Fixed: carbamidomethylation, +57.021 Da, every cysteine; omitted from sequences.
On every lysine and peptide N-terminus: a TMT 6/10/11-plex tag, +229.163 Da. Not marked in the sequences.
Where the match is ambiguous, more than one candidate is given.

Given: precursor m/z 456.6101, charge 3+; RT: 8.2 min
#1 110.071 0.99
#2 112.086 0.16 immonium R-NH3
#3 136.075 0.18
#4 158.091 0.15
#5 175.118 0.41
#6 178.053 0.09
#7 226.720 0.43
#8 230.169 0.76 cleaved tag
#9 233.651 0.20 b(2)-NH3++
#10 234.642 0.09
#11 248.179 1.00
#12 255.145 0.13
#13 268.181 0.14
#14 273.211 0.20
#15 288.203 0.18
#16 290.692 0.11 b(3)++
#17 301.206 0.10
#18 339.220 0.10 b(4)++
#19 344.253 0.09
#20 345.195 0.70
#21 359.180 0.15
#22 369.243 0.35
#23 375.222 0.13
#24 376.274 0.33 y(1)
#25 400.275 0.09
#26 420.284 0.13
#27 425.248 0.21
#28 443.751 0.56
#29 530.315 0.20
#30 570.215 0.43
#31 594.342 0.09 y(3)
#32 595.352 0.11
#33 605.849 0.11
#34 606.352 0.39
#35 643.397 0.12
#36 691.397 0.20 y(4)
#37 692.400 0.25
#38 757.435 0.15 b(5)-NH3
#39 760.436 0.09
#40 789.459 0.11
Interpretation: RPPPPSMK
Certainty: 90%
Modifications: only the fixed ones
Molecular formula: C56[13C]8H108N14[15N]2O14S
Precursor mass error: -5.5 ppm
Explained intensity: 20%
Backbone bonds with an ion: 4 of 7
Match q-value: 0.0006
Neutral mass: 1366.808 Da

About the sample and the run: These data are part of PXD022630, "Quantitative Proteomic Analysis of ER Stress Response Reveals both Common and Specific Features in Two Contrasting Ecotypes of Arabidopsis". The sample was obtained from Arabidopsis thaliana. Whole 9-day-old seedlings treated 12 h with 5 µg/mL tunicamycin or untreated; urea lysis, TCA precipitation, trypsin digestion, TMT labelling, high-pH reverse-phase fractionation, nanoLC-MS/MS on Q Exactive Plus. Sample conditions: material: whole seedlings. Enzymatic digestion was performed using trypsin. The data were collected using HCD fragmentation.